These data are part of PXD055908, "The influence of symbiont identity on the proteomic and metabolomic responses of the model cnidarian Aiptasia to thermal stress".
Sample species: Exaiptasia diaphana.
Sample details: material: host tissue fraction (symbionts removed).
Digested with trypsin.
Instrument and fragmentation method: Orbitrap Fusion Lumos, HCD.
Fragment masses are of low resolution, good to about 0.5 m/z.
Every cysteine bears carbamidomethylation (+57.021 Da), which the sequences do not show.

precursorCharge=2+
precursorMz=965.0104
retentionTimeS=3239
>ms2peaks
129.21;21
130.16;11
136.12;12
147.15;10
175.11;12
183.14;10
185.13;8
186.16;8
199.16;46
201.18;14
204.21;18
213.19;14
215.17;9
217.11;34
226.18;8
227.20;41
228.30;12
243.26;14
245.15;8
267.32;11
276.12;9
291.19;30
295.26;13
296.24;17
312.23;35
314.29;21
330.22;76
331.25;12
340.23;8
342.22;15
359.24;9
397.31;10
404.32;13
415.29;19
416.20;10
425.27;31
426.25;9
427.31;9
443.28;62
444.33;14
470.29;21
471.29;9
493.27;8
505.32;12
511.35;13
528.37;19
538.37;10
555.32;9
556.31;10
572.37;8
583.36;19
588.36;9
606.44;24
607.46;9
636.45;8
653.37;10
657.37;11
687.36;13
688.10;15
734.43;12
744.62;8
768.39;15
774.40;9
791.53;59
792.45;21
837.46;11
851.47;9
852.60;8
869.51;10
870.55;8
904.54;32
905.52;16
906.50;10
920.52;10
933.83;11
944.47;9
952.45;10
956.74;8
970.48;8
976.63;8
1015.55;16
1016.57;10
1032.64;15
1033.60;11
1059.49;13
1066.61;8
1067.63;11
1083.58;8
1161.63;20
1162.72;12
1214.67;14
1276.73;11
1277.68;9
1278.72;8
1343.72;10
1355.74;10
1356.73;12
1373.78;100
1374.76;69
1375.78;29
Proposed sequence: ILSELPDEQLGQTTLSGK - firm, 99%
PTMs: none
Molecular formula: C83H141N21O31
Calculated mass: 1928.0102 Da
Cleavages seen: 16 of 17
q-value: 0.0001
Neutral mass: 1928.006 Da
Stretches of unproven order: none
Identified fragments: 147.15 y1, 199.16 a2, 204.21 y2, 227.20 b2, 291.19 y3, 296.24 b3-H2O, 314.29 b3, 404.32 y4, 415.29 a4, 425.27 b4-H2O, 426.25 b4-H2O M+1, 443.28 b4, 444.33 b4 M+1, 505.32 y5, 528.37 a5, 538.37 b5-H2O, 556.31 b5, 588.36 y6-H2O, 606.44 y6, 607.46 y6 M+1, 653.37 b6, 687.36 y13++, 734.43 y7, 768.39 b7, 774.40 y8-NH3, 791.53 y8, 792.45 y8 M+1, 869.51 a8, 904.54 y9, 905.52 y9 M+1, 1015.55 y10-NH3, 1016.57 y10-NH3 M+1, 1032.64 y10, 1033.60 y10 M+1, 1161.63 y11, 1162.72 y11 M+1, 1276.73 y12, 1277.68 y12 M+1, 1355.74 y13-H2O, 1356.73 y13-NH3, 1373.78 y13, 1374.76 y13 M+1